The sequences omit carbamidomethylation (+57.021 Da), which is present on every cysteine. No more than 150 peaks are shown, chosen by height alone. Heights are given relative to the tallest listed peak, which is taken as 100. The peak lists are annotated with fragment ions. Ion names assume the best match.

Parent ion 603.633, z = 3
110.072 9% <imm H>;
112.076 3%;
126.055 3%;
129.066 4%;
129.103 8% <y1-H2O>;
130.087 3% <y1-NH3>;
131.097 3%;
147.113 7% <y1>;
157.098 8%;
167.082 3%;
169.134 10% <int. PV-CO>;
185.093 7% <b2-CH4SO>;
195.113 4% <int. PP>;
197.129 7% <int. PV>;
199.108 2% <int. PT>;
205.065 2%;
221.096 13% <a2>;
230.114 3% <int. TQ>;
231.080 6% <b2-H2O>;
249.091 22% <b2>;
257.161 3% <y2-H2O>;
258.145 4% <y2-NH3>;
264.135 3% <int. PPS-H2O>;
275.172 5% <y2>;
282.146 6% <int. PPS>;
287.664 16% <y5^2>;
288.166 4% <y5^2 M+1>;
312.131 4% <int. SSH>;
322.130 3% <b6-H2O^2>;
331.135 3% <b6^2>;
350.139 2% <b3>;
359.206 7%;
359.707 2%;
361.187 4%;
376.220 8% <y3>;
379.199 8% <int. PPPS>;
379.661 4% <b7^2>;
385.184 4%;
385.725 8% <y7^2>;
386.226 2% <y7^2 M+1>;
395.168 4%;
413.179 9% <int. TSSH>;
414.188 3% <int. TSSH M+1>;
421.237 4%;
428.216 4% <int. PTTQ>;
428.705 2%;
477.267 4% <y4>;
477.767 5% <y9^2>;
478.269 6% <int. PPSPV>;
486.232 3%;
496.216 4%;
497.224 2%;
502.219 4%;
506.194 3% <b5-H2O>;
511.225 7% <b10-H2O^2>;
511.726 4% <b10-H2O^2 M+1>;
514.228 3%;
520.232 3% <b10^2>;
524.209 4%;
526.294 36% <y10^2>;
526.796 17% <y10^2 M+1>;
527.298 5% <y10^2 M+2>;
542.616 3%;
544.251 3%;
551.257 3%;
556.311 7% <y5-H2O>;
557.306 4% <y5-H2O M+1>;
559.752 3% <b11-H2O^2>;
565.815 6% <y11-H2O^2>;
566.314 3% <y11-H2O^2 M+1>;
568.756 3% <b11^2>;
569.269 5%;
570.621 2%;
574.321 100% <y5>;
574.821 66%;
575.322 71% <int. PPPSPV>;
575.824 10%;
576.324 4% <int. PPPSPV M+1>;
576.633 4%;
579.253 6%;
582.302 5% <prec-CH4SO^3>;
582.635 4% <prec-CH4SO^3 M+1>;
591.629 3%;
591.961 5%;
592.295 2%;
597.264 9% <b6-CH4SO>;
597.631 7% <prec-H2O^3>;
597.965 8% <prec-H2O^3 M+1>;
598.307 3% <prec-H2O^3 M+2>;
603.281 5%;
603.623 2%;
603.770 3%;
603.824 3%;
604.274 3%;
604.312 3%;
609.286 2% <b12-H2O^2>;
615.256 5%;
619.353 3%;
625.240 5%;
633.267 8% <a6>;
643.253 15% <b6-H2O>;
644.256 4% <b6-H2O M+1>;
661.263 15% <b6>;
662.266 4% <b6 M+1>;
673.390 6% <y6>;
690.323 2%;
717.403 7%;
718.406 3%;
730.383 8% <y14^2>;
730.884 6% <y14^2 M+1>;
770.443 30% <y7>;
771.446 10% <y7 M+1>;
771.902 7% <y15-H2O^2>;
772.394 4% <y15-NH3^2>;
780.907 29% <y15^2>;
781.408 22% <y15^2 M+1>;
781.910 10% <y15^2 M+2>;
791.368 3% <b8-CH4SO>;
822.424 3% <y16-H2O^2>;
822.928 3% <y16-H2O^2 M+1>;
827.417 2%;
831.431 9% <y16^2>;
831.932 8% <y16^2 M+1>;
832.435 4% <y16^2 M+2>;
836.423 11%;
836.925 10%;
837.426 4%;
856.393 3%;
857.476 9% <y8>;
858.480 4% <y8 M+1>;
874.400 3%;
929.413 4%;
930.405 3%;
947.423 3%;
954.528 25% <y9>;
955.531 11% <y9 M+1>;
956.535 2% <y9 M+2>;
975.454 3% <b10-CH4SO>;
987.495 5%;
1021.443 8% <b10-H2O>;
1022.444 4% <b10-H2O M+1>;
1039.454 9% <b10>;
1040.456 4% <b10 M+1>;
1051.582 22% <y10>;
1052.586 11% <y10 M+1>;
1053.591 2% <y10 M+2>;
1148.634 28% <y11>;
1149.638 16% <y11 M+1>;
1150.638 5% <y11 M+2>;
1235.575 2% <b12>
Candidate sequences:
- M(ox)TTSSHPPPSPVPTTQK (confidence 0.99)
Elemental formula: C77H125N21O27S; Share of listed intensity explained: 76%; Bond coverage: 14 of 16; Observed mass: 1807.877 Da

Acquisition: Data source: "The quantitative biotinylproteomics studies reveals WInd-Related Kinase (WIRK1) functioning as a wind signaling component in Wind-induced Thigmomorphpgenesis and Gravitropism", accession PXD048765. The analysed material came from Arabidopsis thaliana. Sample conditions: material: aerial parts; treatment: wind 4 m/s for 5 min; genotype: MKK1-TurboID transgenic. Source instrument: Orbitrap Fusion Lumos.